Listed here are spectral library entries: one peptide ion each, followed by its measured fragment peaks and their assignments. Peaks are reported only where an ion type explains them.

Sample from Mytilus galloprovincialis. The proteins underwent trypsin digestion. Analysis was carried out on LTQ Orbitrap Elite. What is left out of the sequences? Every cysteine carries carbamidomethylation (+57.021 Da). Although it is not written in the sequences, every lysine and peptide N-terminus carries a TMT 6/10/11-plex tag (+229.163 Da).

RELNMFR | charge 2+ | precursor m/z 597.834
104.052 | 15 "imm(M)"
120.081 | 47 "imm(F)"
158.092 | 20 "y1-NH3"
175.119 | 100 "y1"
230.170 | 72 "tag ion"
305.161 | 28 "y2-NH3"
322.187 | 10 "y2"
386.273 | 14 "b1"
498.288 | 34 "b2-NH3"
611.371 | 37 "b3-NH3"
680.354 | 24 "y5"
725.414 | 74 "b4-NH3"
742.442 | 64 "b4"
809.398 | 36 "y6"
856.455 | 13 "b5-NH3"
1194.662 | 58 "parent"
Match confidence: 0.99

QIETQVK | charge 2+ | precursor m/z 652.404
230.170 | 100 "tag ion"
330.234 | 33 "a1"
358.229 | 75 "b1"
376.276 | 36 "y1"
443.318 | 8 "a2"
471.312 | 23 "b2"
475.344 | 20 "y2"
572.362 | 7 "a3"
600.355 | 35 "b3"
603.402 | 16 "y3"
683.394 | 5 "b4-H2O"
701.402 | 20 "b4"
704.450 | 19 "y4"
801.468 | 7 "a5"
811.446 | 5 "b5-H2O"
829.461 | 34 "b5"
833.492 | 17 "y5"
928.530 | 9 "b6"
946.578 | 11 "y6"
1303.798 | 16 "parent"
Match confidence: 0.99

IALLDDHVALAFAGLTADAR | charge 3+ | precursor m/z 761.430
110.071 | 86 "imm(H)"
230.170 | 16 "tag ion"
246.156 | 29 "y2"
343.256 | 7 "b1"
344.158 | 5 "y3-NH3"
414.292 | 10 "b2"
504.293 | 6 "b7(2+)"
527.373 | 21 "b3"
640.460 | 9 "b4"
755.487 | 9 "b5"
870.514 | 100 "b6"
921.474 | 6 "y9"
1176.627 | 13 "y12"
1275.695 | 8 "y13"
Match confidence: 0.99